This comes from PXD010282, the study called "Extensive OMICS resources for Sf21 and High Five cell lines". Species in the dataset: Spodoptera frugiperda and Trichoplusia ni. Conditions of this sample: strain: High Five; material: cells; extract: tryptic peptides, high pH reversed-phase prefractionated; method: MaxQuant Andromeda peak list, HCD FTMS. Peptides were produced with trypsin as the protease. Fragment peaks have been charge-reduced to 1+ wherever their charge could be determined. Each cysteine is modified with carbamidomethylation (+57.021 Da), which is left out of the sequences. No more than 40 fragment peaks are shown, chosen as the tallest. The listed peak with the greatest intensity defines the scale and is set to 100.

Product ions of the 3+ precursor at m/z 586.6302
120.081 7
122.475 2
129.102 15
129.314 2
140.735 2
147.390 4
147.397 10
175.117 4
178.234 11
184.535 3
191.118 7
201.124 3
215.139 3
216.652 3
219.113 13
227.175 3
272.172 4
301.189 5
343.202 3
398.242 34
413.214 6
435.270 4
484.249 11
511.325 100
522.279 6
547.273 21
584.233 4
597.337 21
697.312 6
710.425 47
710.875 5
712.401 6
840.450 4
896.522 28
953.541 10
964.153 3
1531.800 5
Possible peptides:
- EKNDDIM[Oxidation]SVLLAHEK: 90%
Modifications: oxidation on M7
Elemental formula: C74H124N20O27S
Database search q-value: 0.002
Measured neutral mass: 1756.869 Da
Residues whose order the peaks leave open: E1-I6, S8-V9, H13-K15
Ions assigned: y_3+ at 413.214, y_4+ at 484.249, y_5+ at 597.337, y_6+ at 710.425, y_8+ at 896.522, y_9++ at 522.279, y_1-H2O+ at 129.102, b_5-H2O+ at 584.233, b_6-H2O+ at 697.312, internal LLAH at 435.270